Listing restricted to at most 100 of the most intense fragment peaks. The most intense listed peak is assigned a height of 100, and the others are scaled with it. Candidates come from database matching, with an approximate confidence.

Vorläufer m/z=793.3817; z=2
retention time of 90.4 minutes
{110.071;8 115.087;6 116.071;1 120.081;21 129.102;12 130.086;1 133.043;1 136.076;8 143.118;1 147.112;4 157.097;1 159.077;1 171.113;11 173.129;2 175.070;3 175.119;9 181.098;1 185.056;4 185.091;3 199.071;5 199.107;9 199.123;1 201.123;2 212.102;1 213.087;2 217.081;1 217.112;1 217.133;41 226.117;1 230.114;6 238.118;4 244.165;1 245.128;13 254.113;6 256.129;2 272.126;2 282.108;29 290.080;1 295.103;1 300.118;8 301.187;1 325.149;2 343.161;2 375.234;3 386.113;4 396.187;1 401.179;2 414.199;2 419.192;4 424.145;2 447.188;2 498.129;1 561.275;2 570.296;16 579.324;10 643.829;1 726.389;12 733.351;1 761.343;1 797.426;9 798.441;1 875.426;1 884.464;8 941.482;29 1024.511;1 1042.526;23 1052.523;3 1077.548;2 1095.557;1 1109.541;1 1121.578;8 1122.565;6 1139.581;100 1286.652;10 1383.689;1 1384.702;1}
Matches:
- DSPFPTGSAFGFSLR	0.99
Molecular formula: C73H104N18O22
Explained intensity: 81%
Protein's organism: Homo sapiens
Residues the ladder does not order: D1-S2, G11-F12, S13-L14
Peak labels: 120.08 -> imm F, 157.10 -> int SP-CO, 159.08 -> int TG, 171.11 -> int PT-CO, 173.13 -> int SL-CO, 175.07 -> a2, 175.12 -> y1, 181.10 -> int PT-H2O, 185.06 -> b2-H2O, 185.09 -> int SP, 199.11 -> int PT, 201.12 -> int SL, 217.13 -> int PF-CO, 238.12 -> int PTG-H2O, 245.13 -> int PF, 256.13 -> int PTG, 272.13 -> a3, 282.11 -> b3-H2O, 300.12 -> b3, 343.16 -> int PTGS, 375.23 -> y3, 414.20 -> int PTGSA, 419.19 -> a4, 447.19 -> b4, 570.30 -> y11²⁺, 579.32 -> y5, 643.83 -> y12²⁺, 726.39 -> y6, 797.43 -> y7, 884.46 -> y8, 941.48 -> y9, 1024.51 -> y10-H2O, 1042.53 -> y10, 1121.58 -> y11-H2O, 1122.57 -> y11-NH3, 1139.58 -> y11, 1286.65 -> y12, 1383.69 -> y13, 1384.70 -> y13 M+1

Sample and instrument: Material from Homo sapiens was analysed. The sample: clinical group: rheumatoid arthritis; material: CD8+ T cells; method: LC-MS/MS Q Exactive. Fragmentation = HCD.